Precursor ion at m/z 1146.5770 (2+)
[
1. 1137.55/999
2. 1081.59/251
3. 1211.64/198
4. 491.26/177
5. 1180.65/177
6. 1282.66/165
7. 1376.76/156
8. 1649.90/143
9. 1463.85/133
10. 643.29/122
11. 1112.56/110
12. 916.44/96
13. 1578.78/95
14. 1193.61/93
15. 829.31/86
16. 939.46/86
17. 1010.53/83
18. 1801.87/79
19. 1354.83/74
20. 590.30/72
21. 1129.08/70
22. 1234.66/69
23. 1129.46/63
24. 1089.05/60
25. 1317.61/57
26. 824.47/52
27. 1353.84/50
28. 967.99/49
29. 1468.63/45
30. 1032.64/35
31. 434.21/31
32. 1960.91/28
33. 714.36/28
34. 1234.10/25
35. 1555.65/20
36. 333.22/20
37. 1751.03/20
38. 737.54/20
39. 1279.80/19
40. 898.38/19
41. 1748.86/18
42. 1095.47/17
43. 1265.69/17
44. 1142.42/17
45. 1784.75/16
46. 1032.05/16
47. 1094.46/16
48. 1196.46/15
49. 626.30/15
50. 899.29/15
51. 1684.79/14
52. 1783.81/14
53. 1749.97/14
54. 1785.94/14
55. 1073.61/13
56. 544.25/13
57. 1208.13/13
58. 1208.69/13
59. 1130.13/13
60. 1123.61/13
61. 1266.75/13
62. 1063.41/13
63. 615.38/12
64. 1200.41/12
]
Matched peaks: y3 +GTR 333.22 | y4 +T 434.21 | y5 +G 491.26 | y6 +V 590.30 | y8 +SF 824.47 | y9 +D 939.46 | y10 +A 1010.53 | y11 +A 1081.59 | y12 +V 1180.65 | y14 +PV 1376.76 | y15 +S 1463.85 | y16 +D 1578.78 | y17 +A 1649.90 | y19++ +WV 967.99 | y21++ +NQ 1089.05 | b4 544.25 | b5 +V 643.29 | b6 +A 714.36 | b7 +D 829.31 | b8 +S 916.44 | b10 +PV 1112.56 | b11 +V 1211.64 | b12 +A 1282.66 | b13 +A 1353.84 | b14 +D 1468.63 | b15 +S 1555.65 | b17 +FV 1801.87 | b5-NH3 626.30 | b8-H2O 898.38 | b10-NH3 1095.47 | b11-H2O 1193.61 | b16-H2O 1684.79 | prec-H2O++ 1137.55
Ranked matches:
1) DNQWVADSPVVAADSFVGTGTR: 99%
Modified residues: none; Calculated monoisotopic mass: 2291.0818 Da; Precursor error: +25.1 ppm; Bonds covered: 17 of 21; Protein: Uncharacterized protein (dsmv_0227, S7TNR0); Protein positions: 142-163; Residues whose order the peaks leave open: N2-Q3, P9-V10, G20-R22

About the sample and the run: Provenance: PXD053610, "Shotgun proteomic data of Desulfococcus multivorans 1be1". The sample derives from Desulfococcus multivorans DSM 2059. Cell pellets lysed in urea/thiourea buffer, reduced (DTT), alkylated (iodoacetamide), trypsin in-solution digest; nanoLC trap-column with 25 cm C18, 240-min gradient; captive spray ESI, amaZon speed ETD ion trap, positive mode, top-20 MS/MS. Sample conditions: strain: 1be1 (DSM 2059); material: cells; extract: whole-cell lysate, tryptic digest (soluble proteins, shotgun). Enzymatic digestion was performed using trypsin. Instrument for these spectra: Bruker Daltonics amaZon series. Expect fragment mass errors of up to 0.5 m/z.